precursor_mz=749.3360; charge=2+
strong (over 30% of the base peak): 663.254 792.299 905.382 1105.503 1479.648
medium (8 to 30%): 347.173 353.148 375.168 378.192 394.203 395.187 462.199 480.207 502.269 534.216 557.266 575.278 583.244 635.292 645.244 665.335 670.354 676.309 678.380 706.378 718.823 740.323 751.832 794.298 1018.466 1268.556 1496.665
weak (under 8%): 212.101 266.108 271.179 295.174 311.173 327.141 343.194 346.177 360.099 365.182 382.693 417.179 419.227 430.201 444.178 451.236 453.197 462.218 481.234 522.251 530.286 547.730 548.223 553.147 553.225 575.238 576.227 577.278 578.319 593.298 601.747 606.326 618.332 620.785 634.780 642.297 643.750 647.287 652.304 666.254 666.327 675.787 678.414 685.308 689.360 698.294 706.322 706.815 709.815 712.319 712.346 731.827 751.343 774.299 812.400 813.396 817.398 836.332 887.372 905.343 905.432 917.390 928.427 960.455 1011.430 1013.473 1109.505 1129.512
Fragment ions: y4 = 534.216 | y5 = 663.254 | y6 = 792.299 | y7 = 905.382 | y7++ = 453.197 | y8 = 1018.466 | y9 = 1105.503 | y10 = 1268.556 | y10++ = 634.780 | y11++ = 685.308 | b5 = 480.207 | b6 = 593.298 | b7 = 706.378 | y5-H2O = 645.244 | y6-H2O = 774.299 | y7-H2O = 887.372 | y11-H2O++ = 676.309 | y12-NH3++ = 712.319 | b3-H2O = 212.101 | b4-H2O = 375.168 | b5-H2O = 462.199 | b6-H2O = 575.278 | b8-H2O = 817.398 | a7 = 678.380 | prec-H2O++ = 740.323
Proposed sequence: GATYSILEEDEDR
ID confidence: 99%
Formula: C62H96N16O27; Bond coverage: 8 of 12; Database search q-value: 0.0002; Protein's organism: Caulobacter vibrioides; Observed mass: 1496.657 Da; Peptide ends: one end was not made by the enzyme; Residues the ladder does not order: G1-A2, D10-R13

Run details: The sample material stems from Caulobacter vibrioides NA1000. Conditions of this sample: strain: NA1000; medium: PYE. For digestion, trypsin was used. Mass spectrometer used: timsTOF Pro.